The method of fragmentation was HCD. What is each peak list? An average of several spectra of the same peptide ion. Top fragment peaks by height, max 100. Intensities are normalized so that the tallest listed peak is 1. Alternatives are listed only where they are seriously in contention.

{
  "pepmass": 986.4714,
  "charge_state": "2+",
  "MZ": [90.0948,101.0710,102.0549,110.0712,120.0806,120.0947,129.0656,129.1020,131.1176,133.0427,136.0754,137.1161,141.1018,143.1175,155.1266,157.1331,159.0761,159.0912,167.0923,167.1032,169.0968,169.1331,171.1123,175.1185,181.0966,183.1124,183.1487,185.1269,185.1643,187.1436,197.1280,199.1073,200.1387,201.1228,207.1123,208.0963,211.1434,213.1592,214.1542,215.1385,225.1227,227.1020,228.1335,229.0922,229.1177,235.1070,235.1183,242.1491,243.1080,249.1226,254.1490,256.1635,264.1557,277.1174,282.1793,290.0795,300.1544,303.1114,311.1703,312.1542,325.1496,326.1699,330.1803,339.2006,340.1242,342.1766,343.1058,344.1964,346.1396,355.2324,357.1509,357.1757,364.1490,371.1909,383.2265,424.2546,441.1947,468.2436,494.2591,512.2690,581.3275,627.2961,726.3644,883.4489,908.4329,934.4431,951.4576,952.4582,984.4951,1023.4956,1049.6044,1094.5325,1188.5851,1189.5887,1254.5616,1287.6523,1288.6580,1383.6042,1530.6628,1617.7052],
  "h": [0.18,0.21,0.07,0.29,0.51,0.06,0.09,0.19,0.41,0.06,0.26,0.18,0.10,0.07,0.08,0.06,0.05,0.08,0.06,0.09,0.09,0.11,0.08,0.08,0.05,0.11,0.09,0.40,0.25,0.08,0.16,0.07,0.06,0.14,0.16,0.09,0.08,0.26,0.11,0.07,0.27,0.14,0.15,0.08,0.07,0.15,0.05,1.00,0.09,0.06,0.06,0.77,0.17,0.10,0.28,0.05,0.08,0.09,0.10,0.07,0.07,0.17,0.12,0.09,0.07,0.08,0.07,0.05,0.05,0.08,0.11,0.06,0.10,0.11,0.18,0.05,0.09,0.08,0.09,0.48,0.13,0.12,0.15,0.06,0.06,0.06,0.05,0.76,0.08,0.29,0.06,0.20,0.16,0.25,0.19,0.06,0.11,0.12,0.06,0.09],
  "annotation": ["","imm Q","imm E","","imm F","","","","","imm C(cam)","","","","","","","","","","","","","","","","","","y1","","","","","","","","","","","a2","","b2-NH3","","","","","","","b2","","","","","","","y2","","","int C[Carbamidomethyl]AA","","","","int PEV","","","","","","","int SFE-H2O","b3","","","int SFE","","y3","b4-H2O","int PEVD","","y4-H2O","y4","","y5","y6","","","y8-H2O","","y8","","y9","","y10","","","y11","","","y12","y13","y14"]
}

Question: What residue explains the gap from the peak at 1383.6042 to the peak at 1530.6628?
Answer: The peaks are 147.0586 apart, matching phenylalanine (F) with residue mass 147.0684.

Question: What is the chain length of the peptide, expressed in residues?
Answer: Residue count: 17.

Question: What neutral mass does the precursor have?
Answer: 1970.928 Da; that is (m/z − 1.00728) times 2.

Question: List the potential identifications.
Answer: LQISFEC[Carbamidomethyl]AAPEVDETPR[Label:13C(6)15N(4)] [firm]

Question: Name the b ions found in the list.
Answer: b2 and b3.